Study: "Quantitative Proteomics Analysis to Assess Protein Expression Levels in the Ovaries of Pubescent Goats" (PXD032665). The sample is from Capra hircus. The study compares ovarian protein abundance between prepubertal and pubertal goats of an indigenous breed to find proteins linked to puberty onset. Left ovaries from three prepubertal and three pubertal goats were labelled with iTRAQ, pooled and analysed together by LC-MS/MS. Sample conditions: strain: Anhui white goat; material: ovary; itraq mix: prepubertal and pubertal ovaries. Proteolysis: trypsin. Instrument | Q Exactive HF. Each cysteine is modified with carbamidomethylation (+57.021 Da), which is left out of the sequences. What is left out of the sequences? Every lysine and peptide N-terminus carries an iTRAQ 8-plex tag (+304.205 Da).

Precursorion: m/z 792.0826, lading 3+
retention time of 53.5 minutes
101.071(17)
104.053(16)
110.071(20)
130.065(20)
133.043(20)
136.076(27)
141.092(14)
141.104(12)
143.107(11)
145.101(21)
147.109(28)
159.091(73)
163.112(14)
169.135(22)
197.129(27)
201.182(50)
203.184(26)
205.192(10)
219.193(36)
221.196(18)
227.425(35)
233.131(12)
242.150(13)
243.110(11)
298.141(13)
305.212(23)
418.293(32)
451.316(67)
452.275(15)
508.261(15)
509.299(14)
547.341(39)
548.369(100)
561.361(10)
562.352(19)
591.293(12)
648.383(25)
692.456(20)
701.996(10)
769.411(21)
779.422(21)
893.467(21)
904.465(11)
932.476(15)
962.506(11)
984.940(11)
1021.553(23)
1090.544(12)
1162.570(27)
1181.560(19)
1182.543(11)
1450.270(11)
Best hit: LETMNQCWESVLQK 99%
Modified residues: only the fixed ones; Molecular formula: C89[13C]14H168N26[15N]2O31S2; Calculated monoisotopic mass: 2373.2282 Da; Mass error: -0.9 ppm; Intensity explained: 36%; Bond coverage: 8 of 13; Neutral mass: 2373.226 Da; Order taken from the database: Q6-C7, W8-V11, L12-Q13
Fragment annotation: y1 (451.316), y3 (692.456), b1 (418.293), b2 (547.341), b3 (648.383), b4 (779.422), b5 (893.467), b7 (1181.560), y2-H2O (561.361), y2-NH3 (562.352), imm(Q) (101.071), imm(M) (104.053), imm(C(cam)) (133.043), imm(W) (159.091), tag ion (305.212)